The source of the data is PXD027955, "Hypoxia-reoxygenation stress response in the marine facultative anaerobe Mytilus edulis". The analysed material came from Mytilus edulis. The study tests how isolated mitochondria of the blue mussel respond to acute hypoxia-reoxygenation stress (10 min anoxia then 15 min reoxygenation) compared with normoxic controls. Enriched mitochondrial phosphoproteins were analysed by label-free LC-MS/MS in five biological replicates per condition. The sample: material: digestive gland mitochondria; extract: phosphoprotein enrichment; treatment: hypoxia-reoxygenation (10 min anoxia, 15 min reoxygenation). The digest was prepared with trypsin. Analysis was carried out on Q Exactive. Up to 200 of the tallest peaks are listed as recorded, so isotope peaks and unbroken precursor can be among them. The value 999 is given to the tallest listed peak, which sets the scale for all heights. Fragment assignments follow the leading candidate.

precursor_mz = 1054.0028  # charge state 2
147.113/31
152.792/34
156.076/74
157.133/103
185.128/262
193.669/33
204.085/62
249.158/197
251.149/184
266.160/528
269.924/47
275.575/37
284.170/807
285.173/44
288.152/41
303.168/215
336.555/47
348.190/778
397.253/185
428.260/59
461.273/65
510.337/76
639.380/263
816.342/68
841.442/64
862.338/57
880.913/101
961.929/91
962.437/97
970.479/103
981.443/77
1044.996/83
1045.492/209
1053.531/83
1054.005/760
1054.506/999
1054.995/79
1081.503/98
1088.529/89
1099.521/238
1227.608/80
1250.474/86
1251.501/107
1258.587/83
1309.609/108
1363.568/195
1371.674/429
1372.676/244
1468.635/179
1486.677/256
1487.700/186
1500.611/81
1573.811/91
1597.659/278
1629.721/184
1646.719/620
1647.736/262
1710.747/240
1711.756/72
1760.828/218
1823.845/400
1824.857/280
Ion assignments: 147.113 = y1, 284.170 = y2, 397.253 = y3, 510.337 = y4, 639.380 = y5, 841.442 = y7, 970.479 = y8, 1099.521 = y9, 1227.608 = y10, 1371.674 = y12, 1646.719 = y14, 961.929 = y16²⁺, 185.128 = b2, 348.190 = b3, 461.273 = b4, 1597.659 = b14, 1710.747 = b15, 1823.845 = b16, 266.160 = y2-H2O, 1081.503 = y9-H2O, 157.133 = a2, 1044.996 = parent-H2O²⁺, 1045.492 = parent-NH3²⁺, 1054.005 = parent²⁺, 251.149 = internal IH, 285.173 = y2 M+1, 962.437 = y16²⁺ M+1, 1054.506 = parent²⁺ M+1, 1372.676 = y12 M+1, 1647.736 = y14 M+1, 1711.756 = b15 M+1, 1824.857 = b16 M+1
Shortlist: {"ALYIC[+57.0215]DGSKEESDEIIHK": 0.99}
PTMs: carbamidomethylation on C5; Elemental formula: C90H143N23O33S; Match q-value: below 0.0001; Source protein: phosphoenolpyruvate carboxykinase (GTP) (MEDL_62370, A0A8S3UYT5); Neutral mass: 2105.991 Da; Order taken from the database: A1-L2, C5-D6, G7-S8, S12-D13